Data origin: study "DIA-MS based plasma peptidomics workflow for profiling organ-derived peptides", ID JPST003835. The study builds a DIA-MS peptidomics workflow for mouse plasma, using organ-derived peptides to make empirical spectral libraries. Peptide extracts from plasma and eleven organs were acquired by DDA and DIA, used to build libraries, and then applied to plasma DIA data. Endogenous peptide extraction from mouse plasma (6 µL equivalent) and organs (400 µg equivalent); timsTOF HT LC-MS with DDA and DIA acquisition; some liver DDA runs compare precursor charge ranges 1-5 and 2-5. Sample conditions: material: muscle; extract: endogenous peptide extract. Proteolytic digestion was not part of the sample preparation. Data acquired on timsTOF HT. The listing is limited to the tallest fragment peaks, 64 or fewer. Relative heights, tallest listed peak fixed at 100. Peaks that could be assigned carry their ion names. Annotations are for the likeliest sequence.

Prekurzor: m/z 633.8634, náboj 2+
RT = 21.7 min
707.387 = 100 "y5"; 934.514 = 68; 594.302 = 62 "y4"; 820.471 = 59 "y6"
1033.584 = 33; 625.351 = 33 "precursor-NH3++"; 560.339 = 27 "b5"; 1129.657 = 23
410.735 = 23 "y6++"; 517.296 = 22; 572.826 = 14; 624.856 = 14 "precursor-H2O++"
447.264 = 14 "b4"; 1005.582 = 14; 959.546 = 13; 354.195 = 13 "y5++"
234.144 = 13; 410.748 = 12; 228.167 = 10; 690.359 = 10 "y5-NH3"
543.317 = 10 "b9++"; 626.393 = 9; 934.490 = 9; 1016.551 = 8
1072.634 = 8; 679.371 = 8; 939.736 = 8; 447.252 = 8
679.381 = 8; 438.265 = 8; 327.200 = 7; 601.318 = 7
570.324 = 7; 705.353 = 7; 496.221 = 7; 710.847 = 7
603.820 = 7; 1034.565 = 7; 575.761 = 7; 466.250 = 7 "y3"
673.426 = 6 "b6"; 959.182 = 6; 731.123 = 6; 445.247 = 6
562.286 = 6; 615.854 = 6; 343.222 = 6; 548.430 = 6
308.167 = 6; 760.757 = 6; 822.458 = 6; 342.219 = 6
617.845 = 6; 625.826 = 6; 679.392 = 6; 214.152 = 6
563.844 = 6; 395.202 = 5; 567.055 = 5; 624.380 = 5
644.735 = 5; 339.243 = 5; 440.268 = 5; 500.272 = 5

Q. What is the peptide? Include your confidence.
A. GLLYLLQRQY
How sure: 90%
Lower-ranked matches: LFVSLIM(ox)NKSV [10%]
More than one peptide fits the precursor and some of the fragments.

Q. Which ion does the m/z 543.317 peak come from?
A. The identity of the m/z 543.317 peak is b9++: the first 9 residues (GLLYLLQRQ), charge 2+.

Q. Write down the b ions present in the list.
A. b4, b5, b6 and b9.

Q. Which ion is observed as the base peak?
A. The identity of the m/z 707.387 peak is y5: the last 5 residues (LQRQY), charge 1+.

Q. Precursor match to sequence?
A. With a calculated m/z of 633.8639, the error comes to -0.8 ppm.